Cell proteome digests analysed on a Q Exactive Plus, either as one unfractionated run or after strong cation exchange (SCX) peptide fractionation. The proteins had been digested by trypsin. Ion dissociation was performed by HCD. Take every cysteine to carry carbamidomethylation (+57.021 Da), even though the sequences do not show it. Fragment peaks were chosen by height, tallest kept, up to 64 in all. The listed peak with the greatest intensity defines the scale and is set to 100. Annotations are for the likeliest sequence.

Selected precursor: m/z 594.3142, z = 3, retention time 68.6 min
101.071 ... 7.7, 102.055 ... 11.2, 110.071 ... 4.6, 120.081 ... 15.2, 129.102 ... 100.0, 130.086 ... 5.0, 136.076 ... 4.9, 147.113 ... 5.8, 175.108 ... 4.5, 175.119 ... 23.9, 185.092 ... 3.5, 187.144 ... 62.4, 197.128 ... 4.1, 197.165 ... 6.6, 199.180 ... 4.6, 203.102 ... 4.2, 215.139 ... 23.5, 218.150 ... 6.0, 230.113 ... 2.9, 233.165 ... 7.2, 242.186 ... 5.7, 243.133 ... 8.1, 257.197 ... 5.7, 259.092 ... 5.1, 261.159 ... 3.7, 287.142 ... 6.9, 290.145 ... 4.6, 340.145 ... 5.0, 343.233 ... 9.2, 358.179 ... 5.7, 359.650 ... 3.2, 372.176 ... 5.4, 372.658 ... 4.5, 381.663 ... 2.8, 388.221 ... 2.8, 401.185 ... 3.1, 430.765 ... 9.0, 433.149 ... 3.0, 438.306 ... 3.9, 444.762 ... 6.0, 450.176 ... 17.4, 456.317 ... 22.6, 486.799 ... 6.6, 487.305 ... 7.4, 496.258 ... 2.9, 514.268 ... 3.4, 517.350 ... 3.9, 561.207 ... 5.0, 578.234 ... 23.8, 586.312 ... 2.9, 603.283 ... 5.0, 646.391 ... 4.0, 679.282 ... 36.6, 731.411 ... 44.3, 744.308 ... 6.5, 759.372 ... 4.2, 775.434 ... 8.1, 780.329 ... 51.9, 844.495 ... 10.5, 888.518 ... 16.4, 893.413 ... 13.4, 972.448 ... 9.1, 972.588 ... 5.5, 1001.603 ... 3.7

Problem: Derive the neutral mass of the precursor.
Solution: 1779.921 Da, the result of (m/z minus 1.00728) times 3.

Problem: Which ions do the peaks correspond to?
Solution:
y1 +R: 175.12
y2 +D: 290.15
y3 +C: 450.18
y4 +Q: 578.23
y5 +T: 679.28
y5(2+): 340.15
y6 +T: 780.33
y7 +L: 893.41
b2 +KK: 257.20
b2(2+): 129.10
b4 +FL: 517.35
b5 +E: 646.39
b6 +E: 775.43
b6(2+): 388.22
b7 +L: 888.52
b7(2+): 444.76
b8 +L: 1001.60
y3-NH3: 433.15
y4-NH3: 561.21
y6-H2O(2+): 381.66
int(TT-CO): 175.11
int(TT-H2O): 185.09
int(TT): 203.10
int(TQ): 230.11
int(FL-CO): 233.17
int(LE): 243.13
int(EE): 259.09
int(FL): 261.16
int(LEE): 372.18
Imm-Q: 101.07
Imm-E: 102.06
Imm-F: 120.08

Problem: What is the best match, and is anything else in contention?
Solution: KKFLEELLTTQCDR
How sure: 99%
Not ruled out: nothing close
Apparently also in the isolation window: TLKIPAMTIAK (2+), giving y1 147.11, b2 215.14, y2 218.15, b3 343.23, b4 456.32, y7 731.41, y8 844.50, y9 972.59